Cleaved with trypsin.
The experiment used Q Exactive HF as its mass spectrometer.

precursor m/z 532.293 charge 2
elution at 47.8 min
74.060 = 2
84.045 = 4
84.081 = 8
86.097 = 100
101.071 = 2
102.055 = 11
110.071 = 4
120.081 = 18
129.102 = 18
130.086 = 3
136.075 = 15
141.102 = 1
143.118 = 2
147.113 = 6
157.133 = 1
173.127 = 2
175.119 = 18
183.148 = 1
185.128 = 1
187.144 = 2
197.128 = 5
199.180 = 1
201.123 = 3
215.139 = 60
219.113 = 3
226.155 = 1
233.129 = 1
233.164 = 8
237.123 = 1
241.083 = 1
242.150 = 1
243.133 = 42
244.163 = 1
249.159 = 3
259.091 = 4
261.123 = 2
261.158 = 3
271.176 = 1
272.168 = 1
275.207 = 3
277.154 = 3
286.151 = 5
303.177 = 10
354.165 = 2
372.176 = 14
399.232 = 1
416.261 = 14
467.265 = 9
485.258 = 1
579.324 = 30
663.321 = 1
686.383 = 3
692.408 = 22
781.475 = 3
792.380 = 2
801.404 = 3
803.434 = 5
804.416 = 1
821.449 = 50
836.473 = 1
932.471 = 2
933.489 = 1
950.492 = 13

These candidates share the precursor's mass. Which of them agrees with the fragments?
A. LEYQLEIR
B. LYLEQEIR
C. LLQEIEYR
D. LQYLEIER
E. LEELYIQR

Answer: E, LEELYIQR.

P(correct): 0.99
Peaks accounted for:
84.045,imm(E-H2O)
86.097,imm(L/I)
101.071,imm(Q)
102.055,imm(E)
136.075,imm(Y)
175.119,y1
215.139,a2
241.083,int EE-H2O
242.150,int IQ
243.133,b2
249.159,int LY-CO
259.091,int EE
277.154,int LY
286.151,y2-NH3
303.177,y2
354.165,b3-H2O
372.176,b3
399.232,y3-NH3
416.261,y3
485.258,b4
579.324,y4
692.408,y5
803.434,y6-H2O
804.416,y6-NH3
821.449,y6
950.492,y7